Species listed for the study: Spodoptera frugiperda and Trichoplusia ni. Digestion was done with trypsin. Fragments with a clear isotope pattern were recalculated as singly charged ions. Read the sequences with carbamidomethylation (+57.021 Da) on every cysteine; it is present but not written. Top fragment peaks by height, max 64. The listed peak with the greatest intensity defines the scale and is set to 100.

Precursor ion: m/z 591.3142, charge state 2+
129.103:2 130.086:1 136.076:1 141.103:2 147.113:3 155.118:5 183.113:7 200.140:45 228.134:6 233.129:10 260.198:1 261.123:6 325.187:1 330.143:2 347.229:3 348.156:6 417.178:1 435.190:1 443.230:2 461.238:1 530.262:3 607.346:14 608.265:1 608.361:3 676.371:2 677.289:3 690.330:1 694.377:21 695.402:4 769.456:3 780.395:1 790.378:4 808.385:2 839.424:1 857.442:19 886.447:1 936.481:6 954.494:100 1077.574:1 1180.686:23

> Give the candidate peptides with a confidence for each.
NLPYSPYSIK
ID confidence: 99%

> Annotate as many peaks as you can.
954.494: y8
200.140: a2
694.377: y6
857.442: y7
607.346: y5
233.129: internal PY-CO
261.123: internal PY
348.156: internal PYS
228.134: b2
936.481: y8-H2O
147.113: y1
347.229: y3
330.143: internal PYS-H2O
129.103: y1-H2O
676.371: y6-H2O
435.190: internal SPYS
136.076: Imm-Y
461.238: internal LPYS
325.187: b3
260.198: y2
839.424: y7-H2O
130.086: y1-NH3